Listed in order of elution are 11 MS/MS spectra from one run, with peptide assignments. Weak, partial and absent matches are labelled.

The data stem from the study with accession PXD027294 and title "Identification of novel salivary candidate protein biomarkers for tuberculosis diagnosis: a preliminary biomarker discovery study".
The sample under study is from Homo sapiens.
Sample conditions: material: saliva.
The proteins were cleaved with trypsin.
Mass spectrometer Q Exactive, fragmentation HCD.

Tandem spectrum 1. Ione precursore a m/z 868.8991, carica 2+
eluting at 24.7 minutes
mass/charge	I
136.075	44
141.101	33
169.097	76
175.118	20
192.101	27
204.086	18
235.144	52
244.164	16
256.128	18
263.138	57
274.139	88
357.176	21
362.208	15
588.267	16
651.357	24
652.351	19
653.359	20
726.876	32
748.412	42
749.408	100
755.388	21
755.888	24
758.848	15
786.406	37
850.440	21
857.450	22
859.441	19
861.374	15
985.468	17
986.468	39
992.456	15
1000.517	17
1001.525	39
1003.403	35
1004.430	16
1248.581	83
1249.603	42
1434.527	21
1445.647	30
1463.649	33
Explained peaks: Y immonium = 136.075, int(PA-CO) = 141.101, int(PA) = 169.097, a2 = 235.144, y3-H2O = 256.128, b2 = 263.138, y3 = 274.139, y4-H2O = 357.176, b3 = 362.208, b7 = 786.406, b8 = 857.450, b10 = 1001.525, b12 = 1248.581, b14-H2O = 1445.647, b14 = 1463.649
Plausible peptides:
#1 YVVVSHTAGSSC(cam)NTPAS (highly likely, 90%)
Explained intensity: 50%
Taxon: Homo sapiens

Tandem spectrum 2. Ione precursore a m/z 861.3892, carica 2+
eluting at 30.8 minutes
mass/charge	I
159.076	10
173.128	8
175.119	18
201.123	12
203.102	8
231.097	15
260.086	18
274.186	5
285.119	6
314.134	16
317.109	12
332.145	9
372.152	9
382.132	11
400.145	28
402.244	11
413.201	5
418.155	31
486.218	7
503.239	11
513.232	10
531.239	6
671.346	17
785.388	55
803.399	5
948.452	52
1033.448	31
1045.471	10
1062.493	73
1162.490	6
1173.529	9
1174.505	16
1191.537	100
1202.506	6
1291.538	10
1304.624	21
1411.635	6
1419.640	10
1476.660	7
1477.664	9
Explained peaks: b2 = 159.076, y1 = 175.119, int(SGD) = 260.086, y2 = 274.186, b4-H2O = 285.119, int(GSGD) = 317.109, b5-H2O = 400.145, y3 = 402.244, b5 = 418.155, b6-H2O = 513.232, b6 = 531.239, y6 = 671.346, y7 = 785.388, y8 = 948.452, y9-NH3 = 1045.471, y9 = 1062.493, y10-H2O = 1173.529, y10-NH3 = 1174.505, y10 = 1191.537, y11 = 1304.624, y12 = 1419.640, y13 = 1476.660, y13 13C = 1477.664
Plausible peptides:
#1 TGSGDIENYND(-h2o)ATQVR (more likely than not, 75%)
#2 TGSGDIENYNDAT(-h2o)QVR (less likely, 15%)
The site of the modification is ambiguous.

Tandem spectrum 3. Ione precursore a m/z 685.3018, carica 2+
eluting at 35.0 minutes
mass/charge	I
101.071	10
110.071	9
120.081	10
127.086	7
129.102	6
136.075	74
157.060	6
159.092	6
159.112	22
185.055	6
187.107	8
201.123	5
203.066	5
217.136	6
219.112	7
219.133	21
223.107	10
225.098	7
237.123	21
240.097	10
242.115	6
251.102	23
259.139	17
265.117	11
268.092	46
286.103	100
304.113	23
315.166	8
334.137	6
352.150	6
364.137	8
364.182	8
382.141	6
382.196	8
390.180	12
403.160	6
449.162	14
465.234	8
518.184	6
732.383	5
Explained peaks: none made
Plausible peptides: unassigned

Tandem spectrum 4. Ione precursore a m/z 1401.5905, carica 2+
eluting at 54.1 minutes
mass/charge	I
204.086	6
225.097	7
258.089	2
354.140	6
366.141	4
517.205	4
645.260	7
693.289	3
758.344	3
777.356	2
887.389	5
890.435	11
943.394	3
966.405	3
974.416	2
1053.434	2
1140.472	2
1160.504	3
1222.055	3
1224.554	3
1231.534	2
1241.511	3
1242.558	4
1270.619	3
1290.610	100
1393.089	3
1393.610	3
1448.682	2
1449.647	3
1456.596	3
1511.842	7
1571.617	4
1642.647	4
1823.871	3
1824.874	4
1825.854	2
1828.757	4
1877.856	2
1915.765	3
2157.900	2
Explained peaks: none made
Plausible peptides: no peptide assigned

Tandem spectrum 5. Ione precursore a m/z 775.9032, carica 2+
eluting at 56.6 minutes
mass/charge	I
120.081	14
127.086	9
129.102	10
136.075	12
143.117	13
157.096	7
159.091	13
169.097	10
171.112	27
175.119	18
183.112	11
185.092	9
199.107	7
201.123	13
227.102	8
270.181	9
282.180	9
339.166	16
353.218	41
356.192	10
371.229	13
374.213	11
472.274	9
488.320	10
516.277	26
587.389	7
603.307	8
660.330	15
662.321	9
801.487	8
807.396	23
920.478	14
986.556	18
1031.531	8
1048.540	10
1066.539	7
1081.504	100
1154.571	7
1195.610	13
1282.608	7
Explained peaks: F immonium = 120.081, y1-H2O = 129.102, a2 = 157.096, b2 = 185.092, b3-NH3 = 339.166, b3 = 356.192, y5 = 516.277, y6 = 603.307, y7 = 660.330, y8 = 807.396, y9 = 920.478, y10 = 1048.540, y11 = 1195.610
Plausible peptides:
#1 SPK(carb)FQLFGSPSGQK (highly likely, 90%)
Explained intensity: 30%
Taxon: Homo sapiens

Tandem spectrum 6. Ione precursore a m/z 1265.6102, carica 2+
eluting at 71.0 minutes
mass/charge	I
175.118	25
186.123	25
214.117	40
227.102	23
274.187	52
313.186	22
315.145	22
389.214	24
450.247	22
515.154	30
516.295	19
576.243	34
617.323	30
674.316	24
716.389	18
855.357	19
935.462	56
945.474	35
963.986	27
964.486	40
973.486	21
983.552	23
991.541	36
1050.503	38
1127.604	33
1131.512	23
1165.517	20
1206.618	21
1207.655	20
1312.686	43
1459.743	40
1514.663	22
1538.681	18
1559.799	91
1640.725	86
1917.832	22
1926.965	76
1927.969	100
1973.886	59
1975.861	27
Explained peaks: y1 = 175.118, y2 = 274.187, b3 = 315.145, y3 = 389.214, y5 = 617.323, y6 = 716.389, y19²⁺ = 963.986, y19²⁺ 13C = 964.486, y9 = 983.552, y11 = 1127.604, y13 = 1312.686, y14 = 1459.743, y19 = 1926.965, y19 13C = 1927.969
Plausible peptides:
#1 GWAMSAPGNAQFGQGSGPIVLDDVR (highly likely, 90%)
Explained intensity: 39%
Taxon: Homo sapiens

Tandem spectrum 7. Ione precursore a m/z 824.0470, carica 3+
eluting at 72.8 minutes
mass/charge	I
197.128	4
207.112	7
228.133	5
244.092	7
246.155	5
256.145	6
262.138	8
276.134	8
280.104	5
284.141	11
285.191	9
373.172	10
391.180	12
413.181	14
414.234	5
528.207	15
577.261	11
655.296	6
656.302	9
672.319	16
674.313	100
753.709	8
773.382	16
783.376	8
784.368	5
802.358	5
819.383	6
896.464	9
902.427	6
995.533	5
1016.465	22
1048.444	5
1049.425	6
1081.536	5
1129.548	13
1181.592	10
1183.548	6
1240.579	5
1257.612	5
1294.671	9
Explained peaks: int(VP) = 197.128, int(IN) = 228.133, int(NE) = 244.092, int(PW-CO) = 256.145, y2 = 262.138, int(FQ) = 276.134, int(PW) = 284.141, b2 = 285.191, y3-H2O = 373.172, y3 = 391.180, int(PWE) = 413.181, b3 = 414.234, int(PWED) = 528.207, y4 = 577.261, b5-NH3 = 655.296, y5-H2O = 656.302, b5 = 672.319, y5 = 674.313, y6 = 773.382, b6-NH3 = 802.358, b6 = 819.383, y7 = 902.427, y8 = 1016.465, b8-H2O = 1048.444, b8-NH3 = 1049.425, y9 = 1129.548, y10-NH3 = 1240.579, y10 = 1257.612
Plausible peptides:
#1 LK(carb)EEEFC(cam)SFQINEVPWEDK (more likely than not, 80%)
#2 (carb)-LKEEEFC(cam)SFQINEVPWEDK (less likely, 10%)
The site of the modification is ambiguous.
Taxon: Homo sapiens

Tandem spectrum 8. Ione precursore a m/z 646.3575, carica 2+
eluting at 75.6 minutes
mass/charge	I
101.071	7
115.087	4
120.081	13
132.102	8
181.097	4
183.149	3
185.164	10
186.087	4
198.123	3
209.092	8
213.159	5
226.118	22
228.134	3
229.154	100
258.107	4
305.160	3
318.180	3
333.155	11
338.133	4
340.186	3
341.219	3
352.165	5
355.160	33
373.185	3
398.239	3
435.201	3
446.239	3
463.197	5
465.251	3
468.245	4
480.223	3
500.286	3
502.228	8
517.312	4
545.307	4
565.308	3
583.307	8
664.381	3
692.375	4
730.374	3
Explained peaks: none made
Plausible peptides: unidentified

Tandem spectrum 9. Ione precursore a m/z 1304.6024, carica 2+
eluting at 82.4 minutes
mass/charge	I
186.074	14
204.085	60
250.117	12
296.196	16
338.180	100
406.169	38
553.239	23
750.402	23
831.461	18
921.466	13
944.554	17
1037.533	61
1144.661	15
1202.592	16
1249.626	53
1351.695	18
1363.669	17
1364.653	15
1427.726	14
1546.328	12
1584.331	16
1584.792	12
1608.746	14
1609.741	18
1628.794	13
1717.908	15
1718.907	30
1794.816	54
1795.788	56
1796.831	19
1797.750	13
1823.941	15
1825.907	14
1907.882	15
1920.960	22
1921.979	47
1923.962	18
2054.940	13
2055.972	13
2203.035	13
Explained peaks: a2 = 250.117, y2 = 338.180, b3 = 406.169, b4 = 553.239, y6 = 750.402, y7-H2O = 831.461, y9 = 1037.533, y11 = 1249.626, y12 = 1363.669, y14 = 1608.746, y14 13C = 1609.741, y16 = 1794.816, y17 = 1907.882, y18 = 2054.940
Plausible peptides:
#1 NYQFFIGENMNPDGMVALLDYR selected as M+1 (highly likely, 85%)
#2 another sequence or form (less likely, 15%)
Explained intensity: 47%
Taxon: Homo sapiens

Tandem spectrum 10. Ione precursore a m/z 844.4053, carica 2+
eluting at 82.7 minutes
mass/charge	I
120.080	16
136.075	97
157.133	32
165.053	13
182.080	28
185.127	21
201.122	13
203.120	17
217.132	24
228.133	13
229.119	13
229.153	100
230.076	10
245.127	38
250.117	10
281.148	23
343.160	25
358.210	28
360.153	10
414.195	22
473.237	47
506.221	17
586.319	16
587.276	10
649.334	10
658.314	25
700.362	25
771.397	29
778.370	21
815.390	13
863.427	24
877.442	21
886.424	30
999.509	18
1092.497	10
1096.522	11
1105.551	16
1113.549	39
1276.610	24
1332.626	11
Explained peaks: F immonium = 120.080, Y immonium = 136.075, b11-H2O = 1332.626
Plausible peptides:
#1 QN(deam)LFQEAEEFLYR (less likely, 30%)
#2 DITPINEDIEETNIA selected as M+1 (less likely, 10%)
#3 QNLFQ(deam)EAEEFLYR (less likely, 10%)
#4 another sequence or form (about even, 50%)

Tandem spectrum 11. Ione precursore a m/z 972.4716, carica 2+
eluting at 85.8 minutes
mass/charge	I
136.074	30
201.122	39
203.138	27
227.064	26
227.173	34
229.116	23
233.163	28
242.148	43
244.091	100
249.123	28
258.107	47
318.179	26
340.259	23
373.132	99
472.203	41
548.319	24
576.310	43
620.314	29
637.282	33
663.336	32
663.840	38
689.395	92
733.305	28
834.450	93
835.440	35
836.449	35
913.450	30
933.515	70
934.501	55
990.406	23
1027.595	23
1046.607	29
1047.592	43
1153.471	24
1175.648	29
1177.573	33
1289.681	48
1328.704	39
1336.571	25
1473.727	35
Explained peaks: Y immonium = 136.074, y2 = 203.138, b2-NH3 = 227.064, int(LGA) = 242.148, b2 = 244.091, int(FLG) = 318.179, b3 = 373.132, b4 = 472.203, b6 = 733.305, b8 = 990.406, b9 = 1153.471, b11-NH3 = 1336.571
Plausible peptides:
#1 DQEVNFQEYVTFLGALA (highly likely, 90%)
Explained intensity: 31%
Taxon: Homo sapiens